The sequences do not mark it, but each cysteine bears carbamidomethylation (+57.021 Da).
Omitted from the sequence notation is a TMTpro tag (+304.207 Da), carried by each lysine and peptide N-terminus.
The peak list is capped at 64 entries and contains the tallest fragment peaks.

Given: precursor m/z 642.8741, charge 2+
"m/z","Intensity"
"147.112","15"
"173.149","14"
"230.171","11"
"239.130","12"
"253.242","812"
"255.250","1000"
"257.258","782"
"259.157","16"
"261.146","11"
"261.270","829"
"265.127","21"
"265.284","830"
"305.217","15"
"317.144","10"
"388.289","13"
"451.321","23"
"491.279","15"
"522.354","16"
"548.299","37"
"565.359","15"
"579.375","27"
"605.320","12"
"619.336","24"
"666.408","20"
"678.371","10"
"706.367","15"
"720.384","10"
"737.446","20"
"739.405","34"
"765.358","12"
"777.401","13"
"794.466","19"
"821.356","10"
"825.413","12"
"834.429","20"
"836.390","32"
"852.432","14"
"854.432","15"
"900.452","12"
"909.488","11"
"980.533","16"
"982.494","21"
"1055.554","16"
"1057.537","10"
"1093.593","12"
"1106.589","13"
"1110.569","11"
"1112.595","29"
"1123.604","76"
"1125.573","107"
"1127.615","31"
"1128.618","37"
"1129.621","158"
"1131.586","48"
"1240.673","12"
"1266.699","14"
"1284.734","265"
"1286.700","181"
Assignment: GENASAK
Confidence in the match: 85%
Modified residues: only the fixed ones
Formula: C42[13C]14H95N11[15N]4O18
Mass error: +0.5 ppm
Matched intensity: 7%
Bonds covered: 4 of 6
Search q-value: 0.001
Measured neutral mass: 1283.734 Da
Order not shown by the fragments: G1-E2, A4-S5
Marked peaks: whole tag at 305.217, y1 at 451.321, b2 at 491.279, y2 at 522.354, b3 at 605.320, y5 at 794.466, b6 at 834.429, precursor at 1284.734
Another precursor seems to contribute: GADCGAK (2+), giving b3 at 548.299, y3 at 579.375, y4 at 739.405, b6 at 836.390, y5 at 854.432

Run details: Organism: Cricetulus griseus. Recorded for this sample: run type: fraction series; strain: CHO-K1 GS; material: cells; extract: tryptic peptides, high pH reversed-phase fraction; fraction: fraction 2. Proteolysis was carried out with trypsin. Data acquired on timsTOF Pro.